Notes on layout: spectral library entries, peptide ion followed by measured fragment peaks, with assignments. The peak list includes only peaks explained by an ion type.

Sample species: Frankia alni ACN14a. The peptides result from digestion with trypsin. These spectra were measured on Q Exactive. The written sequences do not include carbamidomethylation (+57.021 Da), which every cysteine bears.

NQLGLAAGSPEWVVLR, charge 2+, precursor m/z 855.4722
129.066(7) [internal AG]
158.093(8) [y1-17]
159.092(38) [imm W]
171.113(12) [internal LG]
175.119(60) [y1]
226.082(33) [b2-17]
242.150(12) [internal QL]
243.109(100) [b2]
284.199(7) [internal LGL]
288.203(9) [y2]
339.166(11) [b3-17]
356.193(35) [b3]
387.272(10) [y3]
396.186(19) [b4-17]
413.215(26) [b4]
498.308(8) [a5]
526.300(9) [b5]
580.311(7) [b6-17]
597.336(7) [b6]
668.367(9) [b7]
672.424(11) [y5]
898.518(38) [y7]
985.549(18) [y8]
1042.568(77) [y9]
1113.606(77) [y10]
1184.644(82) [y11]
1297.728(15) [y12]
1354.752(65) [y13]
1467.840(23) [y14]
Assignment confidence: very strong, 99%

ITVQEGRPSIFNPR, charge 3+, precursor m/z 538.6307
112.087(2) [imm R-17]
120.081(4) [imm F]
158.092(1) [y1-17]
173.128(14) [internal TV-28]
175.119(12) [y1]
183.113(3) [internal TV-18]
187.144(31) [a2]
197.128(18) [b2-18]
201.124(6) [internal TV]
212.103(5) [internal NP]
215.139(20) [b2]
228.135(5) [internal VQ]
240.097(3) [internal QE-18]
255.145(11) [y2-17]
258.108(1) [internal QE]
272.172(9) [y2]
296.196(5) [b3-18]
369.187(1) [y3-17]
415.728(3) [y7^2]
522.291(27) [y9^2]
533.282(4) [y4]
577.807(3) [y10-18^2]
586.813(29) [y10^2]
641.836(4) [y11-18^2]
642.331(20) [y11-17^2]
646.366(1) [y5]
650.842(78) [y11^2]
691.861(3) [y12-17^2]
700.376(100) [y12^2]
741.894(7) [y13-18^2]
750.900(84) [y13^2]
830.453(18) [y7]
1026.538(3) [y9-17]
1155.595(3) [y10-17]
Assignment confidence: very strong, 99%

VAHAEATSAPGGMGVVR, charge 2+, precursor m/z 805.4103
171.149(2) [internal VV-28]
175.119(23) [y1]
181.109(10) [internal AH-28]
199.145(10) [internal VV]
209.103(51) [internal AH]
274.189(1) [y2]
280.139(8) [internal AHA]
290.161(11) [b3-18]
308.171(100) [b3]
320.135(8) [internal HAE-18]
338.145(13) [internal HAE]
351.213(12) [a4]
379.209(41) [b4]
409.182(15) [internal AHAE]
430.279(3) [y4]
480.254(6) [a5]
508.252(31) [b5]
551.293(5) [a6]
579.289(24) [b6]
662.322(6) [b7-18]
675.355(5) [y7]
680.336(12) [b7]
711.352(10) [y15-18^2]
711.857(11) [y15-18^2+i]
720.358(45) [y15^2]
749.355(6) [b8-18]
755.389(6) [y8-17]
755.874(5) [y16^2]
767.362(6) [b8]
772.414(89) [y8]
796.401(6) [precursor-18^2]
796.901(9) [precursor-17^2]
820.391(13) [b9-18]
838.401(8) [b9]
843.452(27) [y9]
930.482(47) [y10]
1031.531(56) [y11]
1102.568(60) [y12]
1213.590(8) [y13-18]
1231.610(69) [y13]
1284.640(8) [y14-18]
1302.650(70) [y14]
Assignment confidence: very strong, 99%